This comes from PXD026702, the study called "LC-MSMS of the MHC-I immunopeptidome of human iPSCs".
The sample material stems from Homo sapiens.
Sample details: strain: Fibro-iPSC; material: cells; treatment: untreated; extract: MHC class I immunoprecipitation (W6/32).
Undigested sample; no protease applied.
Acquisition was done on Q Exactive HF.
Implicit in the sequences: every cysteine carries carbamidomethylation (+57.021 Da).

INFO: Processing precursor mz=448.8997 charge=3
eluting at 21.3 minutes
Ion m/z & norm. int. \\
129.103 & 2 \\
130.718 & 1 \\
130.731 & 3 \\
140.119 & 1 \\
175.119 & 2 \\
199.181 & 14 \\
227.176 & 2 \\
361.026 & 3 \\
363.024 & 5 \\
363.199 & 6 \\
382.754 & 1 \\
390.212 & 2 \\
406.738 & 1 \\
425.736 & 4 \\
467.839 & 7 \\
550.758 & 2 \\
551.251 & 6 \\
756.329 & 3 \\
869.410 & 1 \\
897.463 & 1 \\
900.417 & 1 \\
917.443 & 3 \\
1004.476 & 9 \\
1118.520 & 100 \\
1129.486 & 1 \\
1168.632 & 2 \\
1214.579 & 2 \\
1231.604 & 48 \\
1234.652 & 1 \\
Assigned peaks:
y1 +R: 175.119
y3 +ST: 363.199
y8: 917.443
y9 +S: 1004.476
y10 +N: 1118.520
y11 +I: 1231.604
b2 +II: 227.176
y8-NH3: 900.417
y10-H2O 2+: 550.758
y10-NH3 2+: 551.251
y11-NH3: 1214.579
a2: 199.181
Likeliest peptide: IINSGPREDSTR
Conf.: high
Modifications: none; Calculated monoisotopic mass: 1343.6793 Da; Precursor error: -1.5 ppm; Matched intensity: 83%; Bonds covered: 6 of 11; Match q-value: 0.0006; Observed mass: 1343.677 Da